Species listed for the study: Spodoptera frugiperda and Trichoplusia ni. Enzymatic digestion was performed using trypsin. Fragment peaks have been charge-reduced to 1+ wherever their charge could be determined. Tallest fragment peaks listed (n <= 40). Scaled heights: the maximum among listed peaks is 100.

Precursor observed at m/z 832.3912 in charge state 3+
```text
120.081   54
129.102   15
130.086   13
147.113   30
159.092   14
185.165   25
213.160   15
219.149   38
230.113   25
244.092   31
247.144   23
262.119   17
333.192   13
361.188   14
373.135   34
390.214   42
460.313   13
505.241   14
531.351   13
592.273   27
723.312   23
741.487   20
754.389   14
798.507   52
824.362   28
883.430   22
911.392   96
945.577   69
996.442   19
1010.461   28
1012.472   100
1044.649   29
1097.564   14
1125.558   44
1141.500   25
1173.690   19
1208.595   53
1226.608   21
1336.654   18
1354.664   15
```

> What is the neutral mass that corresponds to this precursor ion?
By the relation M = (m/z − 1.00728) × 3, M is 2494.152 Da.

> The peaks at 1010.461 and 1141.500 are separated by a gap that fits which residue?
The distance between the peaks is 131.039, which fits the residue mass of methionine (M), 131.040.

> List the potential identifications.
VLQFHEEELTQMVSTMSDGWK
Confidence: high, 99%

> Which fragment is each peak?
147.113 [y(1) +K] | 333.192 [y(2) +W] | 390.214 [y(3) +G] | 505.241 [y(4) +D] | 592.273 [y(5) +S] | 723.312 [y(6) +M] | 824.362 [y(7) +T] | 911.392 [y(8) +S] | 1010.461 [y(9) +V] | 1141.500 [y(10) +M] | 213.160 [b(2) +VL] | 754.389 [b(6)] | 883.430 [b(7) +E] | 1012.472 [b(8) +E] | 1125.558 [b(9) +L] | 1226.608 [b(10) +T] | 1354.664 [b(11) +Q] | 129.102 [y(1)-H2O] | 130.086 [y(1)-NH3] | 1208.595 [b(10)-H2O] | 1336.654 [b(11)-H2O] | 185.165 [a(2)] | 1097.564 [a(9)] | 230.113 [internal TQ] | 120.081 [immonium F] | 159.092 [immonium W]

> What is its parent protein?
BTB/POZ domain-containing protein KCTD5 (LOC118263993, A0A9R0CX77, Spodoptera frugiperda), residues 143 to 163; it is shared, with other genes numbering 1.

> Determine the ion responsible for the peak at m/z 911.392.
m/z 911.392 is identified as y(8), representing the last 8 residues (STMSDGWK), charge 1+.

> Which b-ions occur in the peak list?
b2, b6, b7, b8, b9, b10 and b11.

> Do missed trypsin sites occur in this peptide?
No missed cleavages.